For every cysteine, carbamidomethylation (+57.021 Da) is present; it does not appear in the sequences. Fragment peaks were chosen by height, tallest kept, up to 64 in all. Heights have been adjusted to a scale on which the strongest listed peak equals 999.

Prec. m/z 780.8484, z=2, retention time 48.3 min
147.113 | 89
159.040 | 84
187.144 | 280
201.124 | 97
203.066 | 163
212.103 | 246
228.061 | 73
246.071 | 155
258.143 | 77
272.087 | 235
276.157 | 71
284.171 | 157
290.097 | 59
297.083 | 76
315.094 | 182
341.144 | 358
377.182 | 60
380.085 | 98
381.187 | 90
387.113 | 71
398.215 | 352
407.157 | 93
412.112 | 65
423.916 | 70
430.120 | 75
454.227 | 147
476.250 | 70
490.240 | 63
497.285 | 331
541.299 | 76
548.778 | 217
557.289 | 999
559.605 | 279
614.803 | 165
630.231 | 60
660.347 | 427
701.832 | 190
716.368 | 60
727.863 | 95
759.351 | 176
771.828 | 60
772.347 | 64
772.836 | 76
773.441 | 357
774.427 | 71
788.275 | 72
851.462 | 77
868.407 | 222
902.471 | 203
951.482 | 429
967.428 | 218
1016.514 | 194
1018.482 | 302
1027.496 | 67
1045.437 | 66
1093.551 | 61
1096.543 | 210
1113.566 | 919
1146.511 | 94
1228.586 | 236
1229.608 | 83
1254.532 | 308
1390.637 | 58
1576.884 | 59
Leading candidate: (carb)-DSSDPNELYVNHK - 99%
Mods: carbamylation on the N-terminus | Formula: C65H97N19O26 | Matched intensity: 63% | Taxon: Homo sapiens | Neutral mass: 1559.682 Da | Residues the ladder does not order: none
Assigned peaks:
147.11 → y1
159.04 → b1
203.07 → int SD
212.10 → int PN
228.06 → b2-H2O
246.07 → b2
272.09 → int SSD-H2O
284.17 → y2
290.10 → int SSD
315.09 → b3-H2O
341.14 → int PNE
377.18 → int YVN
381.19 → y3-NH3
398.22 → y3
430.12 → b4-H2O
454.23 → int PNEL
497.29 → y4
548.78 → y9-NH3^2
557.29 → y9^2
614.80 → y10^2
660.35 → y5
701.83 → y12^2
772.35 → precursor-NH3^2
773.44 → y6
788.28 → b7
902.47 → y7
1016.51 → y8
1096.54 → y9-NH3
1113.57 → y9
1228.59 → y10

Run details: Organism: Homo sapiens. The proteins had been digested by trypsin. Fragmentation method: HCD.